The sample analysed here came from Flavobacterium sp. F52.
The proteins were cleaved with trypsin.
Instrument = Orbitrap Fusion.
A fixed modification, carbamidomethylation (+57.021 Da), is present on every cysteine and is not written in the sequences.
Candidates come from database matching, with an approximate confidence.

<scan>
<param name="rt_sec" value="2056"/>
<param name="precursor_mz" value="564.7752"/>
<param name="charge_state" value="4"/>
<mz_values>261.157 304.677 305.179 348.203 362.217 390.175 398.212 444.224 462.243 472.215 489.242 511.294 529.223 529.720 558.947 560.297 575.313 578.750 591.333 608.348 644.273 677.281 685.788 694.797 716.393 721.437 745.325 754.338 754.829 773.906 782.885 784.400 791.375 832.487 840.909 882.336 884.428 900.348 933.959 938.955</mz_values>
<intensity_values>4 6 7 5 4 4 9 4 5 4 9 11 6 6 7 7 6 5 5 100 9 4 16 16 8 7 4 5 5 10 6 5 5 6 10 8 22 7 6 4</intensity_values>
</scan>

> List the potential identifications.
FGANVSDNDHVMTFLPLHNK
Probability: 0.99
Also possible: none close

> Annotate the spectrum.
mz,ion
608.35,y5
884.43,y15 2+
685.79,b13-H2O 2+
694.80,b13 2+
511.29,y4
840.91,y14 2+
489.24,b5
644.27,b12 2+
398.21,y3
721.44,y6
529.72,b10 2+ isotope
304.68,y5 2+
529.22,b10 2+
933.96,y16 2+
591.33,y5-NH3
348.20,int. PLH
578.75,b11 2+
462.24,int. PLHN
261.16,y2
390.18,b4
472.22,b5-NH3